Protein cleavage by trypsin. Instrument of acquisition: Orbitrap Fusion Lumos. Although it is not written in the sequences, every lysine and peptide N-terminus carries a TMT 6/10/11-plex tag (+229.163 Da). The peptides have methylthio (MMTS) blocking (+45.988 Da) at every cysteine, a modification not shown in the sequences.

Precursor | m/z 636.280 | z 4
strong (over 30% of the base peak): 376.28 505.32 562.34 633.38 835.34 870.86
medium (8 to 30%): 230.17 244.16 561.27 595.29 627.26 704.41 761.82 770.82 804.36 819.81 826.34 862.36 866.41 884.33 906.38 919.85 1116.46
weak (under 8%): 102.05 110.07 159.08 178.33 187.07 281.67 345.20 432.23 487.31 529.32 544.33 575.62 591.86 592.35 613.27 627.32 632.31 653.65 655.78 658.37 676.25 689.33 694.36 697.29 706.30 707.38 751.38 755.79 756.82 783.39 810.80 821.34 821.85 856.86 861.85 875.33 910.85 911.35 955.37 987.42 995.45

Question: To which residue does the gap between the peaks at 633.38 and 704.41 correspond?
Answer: A difference of 71.03 is observed; it matches alanine (A), residue mass 71.04.

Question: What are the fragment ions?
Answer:
* 376.28 = y1
* 505.32 = y2
* 562.34 = y3
* 281.67 = y3 2+
* 633.38 = y4
* 704.41 = y5
* 345.20 = b1
* 432.23 = b2
* 561.27 = b3
* 632.31 = b4
* 689.33 = b5
* 804.36 = b6
* 676.25 = b11 2+
* 819.81 = b14 2+
* 884.33 = b15 2+
* 919.85 = b16 2+
* 955.37 = b17 2+
* 487.31 = y2-H2O
* 244.16 = y2-H2O 2+
* 544.33 = y3-H2O
* 987.42 = b9-H3PO4
* 1116.46 = b10-H3PO4
* 627.26 = b11-H3PO4 2+
* 655.78 = b12-H3PO4 2+
* 706.30 = b13-H3PO4 2+
* 770.82 = b14-H3PO4 2+
* 810.80 = b14-H2O 2+
* 835.34 = b15-H3PO4 2+
* 875.33 = b15-H2O 2+
* 870.86 = b16-H3PO4 2+
* 910.85 = b16-H2O 2+
* 906.38 = b17-H3PO4 2+
* 159.08 = internal GT
* 187.07 = internal GE
* 102.05 = Imm-E
* 110.07 = Imm-H
* 230.17 = whole tag
* 911.35 = b16-H2O 2+ isotope

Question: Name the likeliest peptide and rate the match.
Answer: DSEAGDGGS[Phospho]EHGTEEAAAGEK (99%)

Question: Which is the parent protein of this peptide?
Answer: Serine/threonine/tyrosine-interacting-like protein 2 (Styxl2, Q148W8), residues 554 to 574.

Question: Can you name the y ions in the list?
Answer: y1, y2, y3, y4 and y5.

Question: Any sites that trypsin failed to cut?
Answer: Zero missed sites.